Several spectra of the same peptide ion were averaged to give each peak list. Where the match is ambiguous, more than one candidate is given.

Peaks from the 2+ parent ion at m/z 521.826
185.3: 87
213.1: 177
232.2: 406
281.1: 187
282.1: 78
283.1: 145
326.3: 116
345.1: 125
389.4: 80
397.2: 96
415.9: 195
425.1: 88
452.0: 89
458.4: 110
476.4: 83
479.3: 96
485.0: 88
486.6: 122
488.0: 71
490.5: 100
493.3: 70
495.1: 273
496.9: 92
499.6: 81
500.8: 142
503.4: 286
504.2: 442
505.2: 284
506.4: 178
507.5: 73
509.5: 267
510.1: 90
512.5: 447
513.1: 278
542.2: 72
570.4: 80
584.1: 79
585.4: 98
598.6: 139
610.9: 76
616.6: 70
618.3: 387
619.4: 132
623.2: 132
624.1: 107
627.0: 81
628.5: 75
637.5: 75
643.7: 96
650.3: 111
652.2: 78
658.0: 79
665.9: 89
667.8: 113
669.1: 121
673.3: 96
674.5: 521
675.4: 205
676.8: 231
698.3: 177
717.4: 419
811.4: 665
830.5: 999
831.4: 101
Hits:
1. VIIVC[+57.0215]LLGR, 99%
PTMs: carbamidomethylation on C5 | Explained intensity: 40% | Protein match: Uncharacterized transporter C5D6.04 (SPAC5D6.04, O14197) | Species: Schizosaccharomyces pombe | Order not shown by the fragments: V1-I2, G8-R9
Assigned peaks: y2 (232.2), y3 (345.1), y4 (458.4), y5 (618.3), y6 (717.4), y7 (830.5), y7^2 (415.9), b2 (213.1), b3 (326.3), b5 (585.4), b6 (698.3), b7 (811.4), parent-18^2 (512.5), y5+i (619.4), y7+i (831.4)

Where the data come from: The sample was prepared from Schizosaccharomyces pombe. Dissociation method: CID. Low-resolution MS/MS; allow 0.5 m/z on fragment masses.